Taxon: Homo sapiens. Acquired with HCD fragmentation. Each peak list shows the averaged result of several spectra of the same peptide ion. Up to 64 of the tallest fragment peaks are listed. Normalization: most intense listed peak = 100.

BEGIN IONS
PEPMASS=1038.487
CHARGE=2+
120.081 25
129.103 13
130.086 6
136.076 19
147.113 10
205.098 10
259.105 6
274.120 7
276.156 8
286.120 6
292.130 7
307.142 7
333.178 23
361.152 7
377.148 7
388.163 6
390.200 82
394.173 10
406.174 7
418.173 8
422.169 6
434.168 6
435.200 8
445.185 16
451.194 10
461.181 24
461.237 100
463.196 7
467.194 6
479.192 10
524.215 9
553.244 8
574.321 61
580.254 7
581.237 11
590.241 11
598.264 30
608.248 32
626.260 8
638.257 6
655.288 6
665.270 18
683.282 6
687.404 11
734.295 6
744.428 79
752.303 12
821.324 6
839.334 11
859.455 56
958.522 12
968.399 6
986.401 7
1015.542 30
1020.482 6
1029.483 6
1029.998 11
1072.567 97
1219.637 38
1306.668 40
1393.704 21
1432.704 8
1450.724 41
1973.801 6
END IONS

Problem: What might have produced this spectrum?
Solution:
1. FGSGGGYGSSFGGVDGLLAGGEK, 99%

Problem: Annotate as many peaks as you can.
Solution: F immonium = 120.081; y1-H2O = 129.103; y1-NH3 = 130.086; Y immonium = 136.076; y1 = 147.113; b2 = 205.098; internal GSGG = 259.105; b3-H2O = 274.120; y2 = 276.156; b3 = 292.130; y3 = 333.178; b5-H2O = 388.163; y4 = 390.200; b5 = 406.174; a6 = 435.200; b6-H2O = 445.185; y5 = 461.237; b6 = 463.196; y6 = 574.321; a7 = 598.264; b7-H2O = 608.248; b7 = 626.260; a8 = 655.288; b8-H2O = 665.270; b8 = 683.282; y7 = 687.404; y8 = 744.428; b9-H2O = 752.303; b10-H2O = 839.334; y9 = 859.455; y10 = 958.522; b11-H2O = 986.401; y11 = 1015.542; prec-H2O++ = 1029.483; prec-H2O++ isotope = 1029.998; y12 = 1072.567; y13 = 1219.637; y14 = 1306.668; y15 = 1393.704; y16-H2O = 1432.704; y16 = 1450.724

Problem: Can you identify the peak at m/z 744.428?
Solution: m/z 744.428 represents y8, namely the last 8 residues (GLLAGGEK), charge 1+.

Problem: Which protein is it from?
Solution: Keratin, type I cytoskeletal 17 (KRT17, Q04695), residues 63 to 85.

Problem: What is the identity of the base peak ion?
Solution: You are looking at y5 at m/z 461.237, which corresponds to the last 5 residues (AGGEK), charge 1+.